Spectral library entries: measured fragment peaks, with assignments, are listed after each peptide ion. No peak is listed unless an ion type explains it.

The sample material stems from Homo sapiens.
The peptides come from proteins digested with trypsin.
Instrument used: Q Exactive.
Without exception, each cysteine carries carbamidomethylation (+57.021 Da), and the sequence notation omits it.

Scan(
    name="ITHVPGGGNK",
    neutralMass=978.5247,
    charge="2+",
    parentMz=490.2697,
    mass=np.array([110.072,129.102,130.086,147.113,187.144,209.140,215.139,237.135,239.114,244.129,261.156,269.125,334.188,338.182,352.198,375.199,383.166,383.204,423.272,424.724,432.220,433.728,451.267,481.265,512.248,529.273,628.341,765.400,866.444]),
    ab=np.array([24,15,3,6,8,20,4,25,12,2,3,3,13,10,39,3,3,21,6,2,6,14,10,2,7,100,22,8,2]),
    ann=["imm H","y1-H2O","y1-NH3","y1","a2","internal HV-CO","b2","internal HV","internal TH","y2-NH3","y2","internal PGGG","b3-H2O","internal THV","b3","y4","internal PGGGN","y8 2+","a4","y9-H2O 2+","y5","y9 2+","b4","precursor-H2O 2+","y6-NH3","y6","y7","y8","y9"]
)
Match confidence: 0.99